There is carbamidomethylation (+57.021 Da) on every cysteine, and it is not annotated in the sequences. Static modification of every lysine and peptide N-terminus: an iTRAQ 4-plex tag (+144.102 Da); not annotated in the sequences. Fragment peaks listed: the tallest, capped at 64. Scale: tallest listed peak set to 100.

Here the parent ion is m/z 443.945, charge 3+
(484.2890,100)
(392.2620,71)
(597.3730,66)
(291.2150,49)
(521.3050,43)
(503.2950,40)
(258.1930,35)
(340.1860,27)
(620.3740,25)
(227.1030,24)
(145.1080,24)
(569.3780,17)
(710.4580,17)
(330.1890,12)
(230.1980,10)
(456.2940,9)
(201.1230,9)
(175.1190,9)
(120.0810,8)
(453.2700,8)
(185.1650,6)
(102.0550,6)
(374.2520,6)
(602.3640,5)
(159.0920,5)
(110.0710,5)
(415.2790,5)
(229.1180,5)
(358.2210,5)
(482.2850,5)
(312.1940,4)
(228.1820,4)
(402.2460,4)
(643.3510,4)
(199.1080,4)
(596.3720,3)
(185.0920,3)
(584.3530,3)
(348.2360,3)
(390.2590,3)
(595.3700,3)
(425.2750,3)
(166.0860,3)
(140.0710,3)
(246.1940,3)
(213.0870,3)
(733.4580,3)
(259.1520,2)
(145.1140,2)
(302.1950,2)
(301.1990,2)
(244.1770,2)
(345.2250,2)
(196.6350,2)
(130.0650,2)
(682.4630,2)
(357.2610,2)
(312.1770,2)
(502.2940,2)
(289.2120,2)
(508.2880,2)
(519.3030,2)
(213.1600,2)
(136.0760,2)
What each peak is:
291.22  y1
392.26  y2
196.64  y2^2
521.31  y3
620.37  y4
733.46  y5
258.19  b1
484.29  b3
597.37  b4
710.46  b5
374.25  y2-H2O
503.30  y3-H2O
602.36  y4-H2O
230.20  a1
456.29  a3
569.38  a4
682.46  a5
185.17  internal LV-CO
199.11  internal PE-CO
201.12  internal VE-CO
213.16  internal LV
227.10  internal PE
229.12  internal VE
340.19  internal PEI
453.27  internal PEIL
102.06  immonium E
145.11  tag ion
Call: LPEILVETK
Certainty: very high, 99%
Molecular formula: C56[13C]6H108N12[15N]2O17
Monoisotopic mass: 1328.8159 Da
Backbone bonds with an ion: 7 of 8
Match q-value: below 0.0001
Protein match: Probable D-lactate dehydrogenase, mitochondrial (Ldhd, Q7TNG8)
Position in protein: 375-383
Species: Mus musculus
Neutral mass: 1328.813 Da
Residues whose order the peaks leave open: P2-E3

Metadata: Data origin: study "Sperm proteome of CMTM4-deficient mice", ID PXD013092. organism=Mus musculus. Conditions of this sample: material: sperm; itraq mix: Cmtm4 knockout and wild type. The protease used was trypsin. Spectra were acquired on Q Exactive.